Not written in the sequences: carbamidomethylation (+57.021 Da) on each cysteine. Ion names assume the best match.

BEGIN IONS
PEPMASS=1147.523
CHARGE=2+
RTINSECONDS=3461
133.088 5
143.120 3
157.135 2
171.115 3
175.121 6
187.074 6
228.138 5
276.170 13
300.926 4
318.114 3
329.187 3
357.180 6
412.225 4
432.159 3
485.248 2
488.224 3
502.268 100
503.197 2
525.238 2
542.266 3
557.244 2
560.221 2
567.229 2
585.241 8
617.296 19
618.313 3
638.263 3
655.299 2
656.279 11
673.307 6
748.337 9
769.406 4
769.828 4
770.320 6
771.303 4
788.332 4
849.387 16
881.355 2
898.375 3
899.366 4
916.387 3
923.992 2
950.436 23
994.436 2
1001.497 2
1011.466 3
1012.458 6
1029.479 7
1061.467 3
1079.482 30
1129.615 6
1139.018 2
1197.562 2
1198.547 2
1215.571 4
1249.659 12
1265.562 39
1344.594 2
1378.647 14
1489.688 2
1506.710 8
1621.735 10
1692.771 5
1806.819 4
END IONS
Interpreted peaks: 143.120 [a2], 171.115 [b2], 175.121 [y1], 187.074 [internal-GE], 228.138 [b3], 276.170 [y2], 318.114 [internal-GEM], 329.187 [a4], 357.180 [b4], 432.159 [internal-GEMN], 488.224 [b5], 502.268 [y4], 585.241 [b6-NH3], 617.296 [y5], 655.299 [b7-H2O], 656.279 [b7-NH3], 673.307 [b7], 748.337 [y6], 770.320 [b8-H2O], 771.303 [b8-NH3], 788.332 [b8], 849.387 [y7], 898.375 [b9-H2O], 899.366 [b9-NH3], 916.387 [b9], 950.436 [y8], 1011.466 [b10-H2O], 1012.458 [b10-NH3], 1029.479 [b10], 1061.467 [y9-H2O], 1079.482 [y9], 1139.018 [p-NH3++], 1215.571 [b11], 1265.562 [y10], 1344.594 [b12], 1378.647 [y11], 1489.688 [y12-NH3], 1506.710 [y12], 1621.735 [y13], 1692.771 [y14], 1806.819 [y15]
Possible peptides:
#1 GLGEMNADQLWETTMDPETR 99%
PTMs: none | Monoisotopic mass: 2292.9991 Da | Explained intensity: 84% | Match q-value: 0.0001

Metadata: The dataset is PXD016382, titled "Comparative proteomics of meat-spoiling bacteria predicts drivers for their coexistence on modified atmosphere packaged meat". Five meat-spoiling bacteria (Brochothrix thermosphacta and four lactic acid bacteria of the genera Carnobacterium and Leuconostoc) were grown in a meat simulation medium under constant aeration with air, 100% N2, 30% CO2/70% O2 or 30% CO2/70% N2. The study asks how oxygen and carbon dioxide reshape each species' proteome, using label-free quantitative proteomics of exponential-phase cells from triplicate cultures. The sample was digested using trypsin. Spectra were acquired by HCD fragmentation; the instrument was Q Exactive HF-X.